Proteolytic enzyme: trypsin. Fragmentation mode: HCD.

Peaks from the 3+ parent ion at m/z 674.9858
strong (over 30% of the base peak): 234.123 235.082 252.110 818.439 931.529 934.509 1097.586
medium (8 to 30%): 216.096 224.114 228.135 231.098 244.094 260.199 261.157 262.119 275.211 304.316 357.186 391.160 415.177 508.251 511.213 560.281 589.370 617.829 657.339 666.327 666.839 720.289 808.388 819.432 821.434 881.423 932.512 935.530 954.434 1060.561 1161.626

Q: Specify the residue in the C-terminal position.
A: The residue is lysine (K).

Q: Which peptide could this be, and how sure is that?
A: NFEENNNTELNDSNIKK
Probability: 99%

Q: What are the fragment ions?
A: 234.12: a2 | 262.12: b2 | 275.21: y2 | 391.16: b3 | 589.37: y5 | 808.39: y14-NH3²⁺ | 818.44: y7 | 881.42: y15²⁺ | 931.53: y8 | 1060.56: y9 | 1161.63: y10

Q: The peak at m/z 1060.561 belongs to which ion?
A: Ion y9 is the peak at m/z 1060.561: the last 9 residues (ELNDSNIKK), charge 1+.

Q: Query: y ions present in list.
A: y2, y5, y7, y8, y9, y10 and y15.